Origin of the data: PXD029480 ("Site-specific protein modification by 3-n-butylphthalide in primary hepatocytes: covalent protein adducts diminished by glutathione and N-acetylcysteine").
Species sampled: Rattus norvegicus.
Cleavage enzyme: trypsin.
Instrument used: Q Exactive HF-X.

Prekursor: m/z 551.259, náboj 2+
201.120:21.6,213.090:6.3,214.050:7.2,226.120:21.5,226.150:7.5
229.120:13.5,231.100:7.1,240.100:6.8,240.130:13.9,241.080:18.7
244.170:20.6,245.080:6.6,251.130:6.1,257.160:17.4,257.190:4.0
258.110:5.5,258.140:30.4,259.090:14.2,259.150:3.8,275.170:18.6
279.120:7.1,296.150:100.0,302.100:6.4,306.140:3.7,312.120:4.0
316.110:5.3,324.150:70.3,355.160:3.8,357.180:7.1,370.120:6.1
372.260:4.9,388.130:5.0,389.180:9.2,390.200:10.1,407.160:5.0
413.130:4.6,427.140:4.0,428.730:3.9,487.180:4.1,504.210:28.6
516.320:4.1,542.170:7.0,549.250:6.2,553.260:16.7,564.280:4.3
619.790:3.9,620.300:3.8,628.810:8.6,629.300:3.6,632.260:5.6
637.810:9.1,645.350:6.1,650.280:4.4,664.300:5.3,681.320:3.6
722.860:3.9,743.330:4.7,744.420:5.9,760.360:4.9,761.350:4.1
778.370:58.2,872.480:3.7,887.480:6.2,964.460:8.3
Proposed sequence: HWPQYDQK
Confidence: 99%
Alternatives: -
Share of listed intensity explained: 57% | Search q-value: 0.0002 | Neutral mass: 1100.503 Da
Fragment annotation:
275.170	y2+
390.200	y3+
553.260	y4+
681.320	y5+
778.370	y6+
964.460	y7+
324.150	b2+
549.250	b4+
257.160	y2-H2O+
258.140	y2-NH3+
664.300	y5-NH3+
760.360	y6-H2O+
761.350	y6-NH3+
306.140	b2-H2O+
296.150	a2+
226.120	int(PQ)
389.180	int(PQY)
504.210	int(PQYD)